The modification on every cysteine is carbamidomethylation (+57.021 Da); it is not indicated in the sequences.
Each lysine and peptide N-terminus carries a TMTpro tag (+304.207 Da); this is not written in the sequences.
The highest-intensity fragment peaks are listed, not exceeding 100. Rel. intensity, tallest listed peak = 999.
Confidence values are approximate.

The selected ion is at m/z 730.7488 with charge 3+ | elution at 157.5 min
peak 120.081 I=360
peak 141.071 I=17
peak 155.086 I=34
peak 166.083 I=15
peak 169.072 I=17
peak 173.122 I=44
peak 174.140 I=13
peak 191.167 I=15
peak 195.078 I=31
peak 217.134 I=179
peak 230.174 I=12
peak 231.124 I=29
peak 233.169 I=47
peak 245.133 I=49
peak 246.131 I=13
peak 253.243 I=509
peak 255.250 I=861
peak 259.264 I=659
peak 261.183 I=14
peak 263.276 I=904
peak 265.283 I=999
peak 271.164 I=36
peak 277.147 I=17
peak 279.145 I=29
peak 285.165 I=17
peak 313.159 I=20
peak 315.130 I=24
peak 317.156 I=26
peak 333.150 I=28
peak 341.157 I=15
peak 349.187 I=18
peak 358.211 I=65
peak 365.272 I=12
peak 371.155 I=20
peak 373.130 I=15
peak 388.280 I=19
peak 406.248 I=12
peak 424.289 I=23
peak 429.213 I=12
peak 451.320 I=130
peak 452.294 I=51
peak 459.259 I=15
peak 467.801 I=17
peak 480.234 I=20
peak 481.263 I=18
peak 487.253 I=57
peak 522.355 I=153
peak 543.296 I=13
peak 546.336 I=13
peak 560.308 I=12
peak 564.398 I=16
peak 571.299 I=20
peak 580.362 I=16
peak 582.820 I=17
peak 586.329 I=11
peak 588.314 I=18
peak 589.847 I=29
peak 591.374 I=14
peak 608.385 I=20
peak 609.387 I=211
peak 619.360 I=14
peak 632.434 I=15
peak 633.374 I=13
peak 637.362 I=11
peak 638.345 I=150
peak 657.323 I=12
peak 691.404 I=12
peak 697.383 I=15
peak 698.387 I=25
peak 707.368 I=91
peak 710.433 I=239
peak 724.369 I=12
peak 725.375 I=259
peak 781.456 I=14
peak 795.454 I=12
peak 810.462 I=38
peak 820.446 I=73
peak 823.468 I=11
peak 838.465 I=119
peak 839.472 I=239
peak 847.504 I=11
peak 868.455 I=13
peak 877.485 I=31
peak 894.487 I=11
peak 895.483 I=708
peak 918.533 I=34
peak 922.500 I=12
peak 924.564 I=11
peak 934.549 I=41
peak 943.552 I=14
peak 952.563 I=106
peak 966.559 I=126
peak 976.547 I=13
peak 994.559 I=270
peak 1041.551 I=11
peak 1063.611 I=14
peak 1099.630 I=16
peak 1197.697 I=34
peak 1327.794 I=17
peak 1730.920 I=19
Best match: FADSLGVPFLETSAK (confidence 0.99)
Formula: C89[13C]14H162N18[15N]4O29 | Calculated mass: 2189.2229 Da | Bond coverage: 12 of 14 | From protein: small monomeric GTPase (Rab1b, G3I2E9) | Location: 139-153 | Protein's organism: Cricetulus griseus | Measured neutral mass: 2189.225 Da | Order not shown by the fragments: F1-D3
Explained peaks: 895.483 (b6); 120.081 (immonium F); 994.559 (b7); 725.375 (b4); 710.433 (y4); 839.472 (y5); 609.387 (y3); 522.355 (y2); 638.345 (b3); 451.320 (y1); 966.559 (a7); 838.465 (b5); 952.563 (y6); 707.368 (b4-H2O); 820.446 (b5-H2O); 358.211 (int PFL); 487.253 (int PFLE); 934.549 (y6-H2O); 810.462 (a5); 589.847 (y8-H2O(2+)); 424.289 (a1); 1099.630 (y7); 697.383 (a4); 591.374 (y3-H2O); 976.547 (b7-H2O)

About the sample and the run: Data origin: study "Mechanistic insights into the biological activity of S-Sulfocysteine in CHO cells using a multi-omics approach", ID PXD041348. Source species: Cricetulus griseus. Recorded for this sample: run type: fraction series; strain: CHO-K1 GS; material: cells; extract: tryptic peptides, high pH reversed-phase fraction; fraction: fraction 3. Proteolysis was carried out with trypsin. For these measurements the instrument was timsTOF Pro.